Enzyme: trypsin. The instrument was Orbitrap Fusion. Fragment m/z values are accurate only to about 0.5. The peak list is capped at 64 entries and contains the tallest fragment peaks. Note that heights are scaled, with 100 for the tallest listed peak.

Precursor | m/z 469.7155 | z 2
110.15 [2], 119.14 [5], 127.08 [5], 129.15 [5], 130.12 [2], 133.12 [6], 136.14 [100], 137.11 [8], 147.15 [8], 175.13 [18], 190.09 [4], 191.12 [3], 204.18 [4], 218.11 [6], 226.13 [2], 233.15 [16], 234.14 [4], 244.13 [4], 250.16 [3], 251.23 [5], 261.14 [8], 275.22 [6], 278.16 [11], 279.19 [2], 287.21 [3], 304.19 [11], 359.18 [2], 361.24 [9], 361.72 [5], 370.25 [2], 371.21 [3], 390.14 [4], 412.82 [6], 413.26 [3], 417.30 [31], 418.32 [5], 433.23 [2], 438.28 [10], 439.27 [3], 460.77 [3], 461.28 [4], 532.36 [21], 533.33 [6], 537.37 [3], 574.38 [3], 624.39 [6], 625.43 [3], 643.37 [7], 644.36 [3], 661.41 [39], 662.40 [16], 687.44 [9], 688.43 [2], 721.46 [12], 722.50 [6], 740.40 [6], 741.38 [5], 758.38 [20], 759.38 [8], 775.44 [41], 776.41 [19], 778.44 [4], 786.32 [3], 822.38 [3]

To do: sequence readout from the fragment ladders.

The precursor is at m/z 469.7155, its charge is 2+, and its neutral mass is 937.416 Da.

y series | from C-terminus | start H2O + H+ (19.018):
y1 175.13: +156.11 = R
y2 304.19: +129.06 = E
y3 417.30: +113.11 = L/I
y4 532.36: +115.06 = D
y5 661.41: +129.05 = E
y6 775.44: +114.03 = N
Remainder from the last y ion to MH+: 162.98 = Y

The peptide comes out as YNEDLER, calculated mass 937.414 Da. These steps cannot tell L from I.

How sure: 0.99
Peaks accounted for: 175.13 -> y_1; 304.19 -> y_2; 417.30 -> y_3; 532.36 -> y_4; 661.41 -> y_5; 775.44 -> y_6; 278.16 -> b_2; 287.21 -> y_2-NH3; 643.37 -> y_5-H2O; 758.38 -> y_6-NH3; 261.14 -> b_2-NH3; 390.14 -> b_3-NH3; 250.16 -> a_2; 418.32 -> y_3 isotope; 533.33 -> y_4 isotope; 662.40 -> y_5 isotope; 759.38 -> y_6-NH3 isotope; 776.41 -> y_6 isotope